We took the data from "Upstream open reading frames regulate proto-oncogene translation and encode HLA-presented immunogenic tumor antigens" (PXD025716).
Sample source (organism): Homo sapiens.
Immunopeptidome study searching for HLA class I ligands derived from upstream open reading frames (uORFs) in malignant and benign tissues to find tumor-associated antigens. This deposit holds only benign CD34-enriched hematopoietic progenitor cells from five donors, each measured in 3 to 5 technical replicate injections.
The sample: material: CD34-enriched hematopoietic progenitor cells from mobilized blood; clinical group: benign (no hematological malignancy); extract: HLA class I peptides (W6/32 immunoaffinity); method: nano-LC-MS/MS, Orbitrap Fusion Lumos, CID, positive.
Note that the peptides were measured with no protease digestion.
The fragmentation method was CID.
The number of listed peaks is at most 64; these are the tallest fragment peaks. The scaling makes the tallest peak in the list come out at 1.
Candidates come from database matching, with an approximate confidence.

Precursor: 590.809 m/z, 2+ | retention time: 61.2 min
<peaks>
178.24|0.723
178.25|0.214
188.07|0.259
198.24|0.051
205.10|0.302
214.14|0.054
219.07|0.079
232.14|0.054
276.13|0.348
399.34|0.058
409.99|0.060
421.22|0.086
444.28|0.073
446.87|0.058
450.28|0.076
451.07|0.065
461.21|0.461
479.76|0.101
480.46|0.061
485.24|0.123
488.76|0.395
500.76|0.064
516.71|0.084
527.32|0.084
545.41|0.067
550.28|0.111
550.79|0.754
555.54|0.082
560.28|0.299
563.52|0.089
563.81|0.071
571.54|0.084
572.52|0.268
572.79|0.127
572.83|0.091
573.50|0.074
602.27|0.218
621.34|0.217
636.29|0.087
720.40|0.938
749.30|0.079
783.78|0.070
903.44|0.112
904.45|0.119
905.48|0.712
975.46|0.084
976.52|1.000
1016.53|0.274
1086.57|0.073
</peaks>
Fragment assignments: b9+ (976.52), b6+ (720.40), b8+ (905.48), y4+ (461.21), b9++ (488.76), y2+ (276.13), y1+ (205.10), y5+ (560.28), b5+ (621.34), b9-H2O++ (479.76), b3+ (421.22)
Candidates:
  RTYSLVGQAW [confident]
Modifications: none
Elemental formula: C54H81N15O15
Matched intensity: 48%
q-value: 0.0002
Source protein: Linker for activation of T-cells family member 2 (LAT2, Q9GZY6)
Location: 56-65
Neutral mass: 1179.603 Da
Stretches of unproven order: R1-Y3, S4-L5, G7-Q8